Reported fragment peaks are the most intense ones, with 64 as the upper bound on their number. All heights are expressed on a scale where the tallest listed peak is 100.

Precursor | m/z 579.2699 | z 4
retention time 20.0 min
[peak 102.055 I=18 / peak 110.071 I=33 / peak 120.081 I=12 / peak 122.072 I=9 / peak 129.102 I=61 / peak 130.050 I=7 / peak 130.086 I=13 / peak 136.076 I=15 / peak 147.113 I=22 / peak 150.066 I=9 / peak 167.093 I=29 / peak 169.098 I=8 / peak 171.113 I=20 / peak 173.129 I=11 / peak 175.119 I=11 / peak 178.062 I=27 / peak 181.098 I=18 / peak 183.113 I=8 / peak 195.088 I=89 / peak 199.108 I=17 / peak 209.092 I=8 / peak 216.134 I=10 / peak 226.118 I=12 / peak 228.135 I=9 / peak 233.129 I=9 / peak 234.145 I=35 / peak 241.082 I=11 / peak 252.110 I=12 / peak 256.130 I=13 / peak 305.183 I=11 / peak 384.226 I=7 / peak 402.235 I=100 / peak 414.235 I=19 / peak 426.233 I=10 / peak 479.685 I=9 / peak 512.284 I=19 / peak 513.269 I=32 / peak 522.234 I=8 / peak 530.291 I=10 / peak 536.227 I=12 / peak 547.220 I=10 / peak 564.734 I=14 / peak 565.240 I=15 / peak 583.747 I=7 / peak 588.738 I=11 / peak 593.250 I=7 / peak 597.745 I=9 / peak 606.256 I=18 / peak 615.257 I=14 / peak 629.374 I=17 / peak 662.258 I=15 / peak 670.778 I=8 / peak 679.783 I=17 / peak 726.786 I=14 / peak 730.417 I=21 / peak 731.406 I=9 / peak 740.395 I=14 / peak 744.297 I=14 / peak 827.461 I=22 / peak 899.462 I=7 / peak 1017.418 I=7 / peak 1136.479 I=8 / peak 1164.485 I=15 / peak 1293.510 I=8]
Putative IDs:
  GHGC[Carbamidomethyl]C[Carbamidomethyl]TRELGTEEPTVQPASK 99%
Molecular formula: C93H152N30O35S2
Calculated mass: 2313.0478 Da
Precursor mass error: +1.2 ppm
Explained intensity: 72%
Bonds covered: 14 of 20
Residues whose order the peaks leave open: G1-H2, C4-E8, T15-V16
Ions assigned: y1 +K = 147.113, y2 +S = 234.145, y3 +A = 305.183, y4 +P = 402.235, y5 +Q = 530.291, y7 +TV = 730.417, y8 +P = 827.461, y8^2 = 414.235, b2 +GH = 195.088, b3 +G = 252.110, b8^2 = 479.685, b9^2 +L = 536.227, b10^2 +G = 564.734, b11^2 +T = 615.257, b12^2 +E = 679.783, b13^2 +E = 744.297, y1-H2O = 129.102, y1-NH3 = 130.086, y2-H2O = 216.134, y4-H2O = 384.226, y5-H2O = 512.284, y5-NH3 = 513.269, b11-H2O^2 = 606.256, b12-H2O^2 = 670.778, a2 = 167.093, internal PA = 169.098, internal LG = 171.113, internal PT-H2O = 181.098, internal PT = 199.108, internal QP = 226.118, internal VQ = 228.135, internal PAS = 256.130, internal PTVQ = 426.233, imm. E = 102.055, imm. H = 110.071, b10^2 M+1 = 565.240

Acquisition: Experimental condition: run type: standard. Fragmentation was done with HCD. Sample: chemically synthesised peptides.